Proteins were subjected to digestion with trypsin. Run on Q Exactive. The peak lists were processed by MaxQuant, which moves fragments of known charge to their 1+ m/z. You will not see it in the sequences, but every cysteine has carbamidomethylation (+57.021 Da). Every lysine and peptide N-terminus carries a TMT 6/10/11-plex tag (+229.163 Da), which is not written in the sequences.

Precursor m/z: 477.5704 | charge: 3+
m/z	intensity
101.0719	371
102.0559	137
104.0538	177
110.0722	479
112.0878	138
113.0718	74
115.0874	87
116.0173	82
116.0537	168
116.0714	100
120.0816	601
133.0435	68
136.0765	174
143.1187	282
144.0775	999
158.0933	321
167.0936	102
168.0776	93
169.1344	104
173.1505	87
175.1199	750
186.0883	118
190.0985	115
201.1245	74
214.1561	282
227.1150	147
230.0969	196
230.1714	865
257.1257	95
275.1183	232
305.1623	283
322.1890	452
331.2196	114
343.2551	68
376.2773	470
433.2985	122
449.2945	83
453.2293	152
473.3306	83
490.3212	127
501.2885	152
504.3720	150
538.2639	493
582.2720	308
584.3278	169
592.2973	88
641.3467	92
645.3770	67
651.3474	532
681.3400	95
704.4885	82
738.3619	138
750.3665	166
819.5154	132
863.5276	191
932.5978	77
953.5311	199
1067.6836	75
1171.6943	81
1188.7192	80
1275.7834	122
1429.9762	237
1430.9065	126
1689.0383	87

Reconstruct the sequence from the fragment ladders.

The precursor m/z of 477.5704 at charge 3+ translates to a neutral mass of 1429.689 Da.

Beginning at water plus a proton (19.018), read the y ions from the C-terminus:
y1 175.1199: +156.1021 = R
y2 322.1890: +147.0691 = F
y3 453.2293: +131.0403 = M
y4 582.2720: +129.0427 = E
y5 681.3400: +99.0680 = V
y6 738.3619: +57.0219 = G
From the final y ion to the whole peptide (MH+): 692.33 = a stretch of undetermined residues

b series, N-terminal residue first, counted from a proton (1.007):
b1 331.2196: +330.2123 = T with the terminal +229.16
b3 592.2973: +261.0777 = possibly C(+57.02) + T, or M(+15.99) + N (order not shown)
b5 750.3665: +158.0692 = possibly A + S, or G + T (order not shown)

Between the cleavages of b 592.2973 and y 738.3619, by the precursor mass: 101.04 = T

Combined: T[261.0777]TGVEMFR. These steps give only the mass of each gap.

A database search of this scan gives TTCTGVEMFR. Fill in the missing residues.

261.0777 = TC[+57.0215] (calculated 261.078)
The whole peptide comes to 1429.690 Da, against 1429.689 measured.

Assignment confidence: very high
Peak labels: 230.17 -> intact tag | 175.12 -> y1 | 120.08 -> imm(F) | 322.19 -> y2 | 158.09 -> y1-NH3 | 582.27 -> y4 | 305.16 -> y2-NH3 | 104.05 -> imm(M) | 750.37 -> b5 | 453.23 -> y3 | 227.12 -> y3++ | 112.09 -> imm(R-NH3) | 738.36 -> y6 | 102.06 -> imm(E) | 331.22 -> b1 | 681.34 -> y5 | 592.30 -> b3 | 133.04 -> imm(C(cam))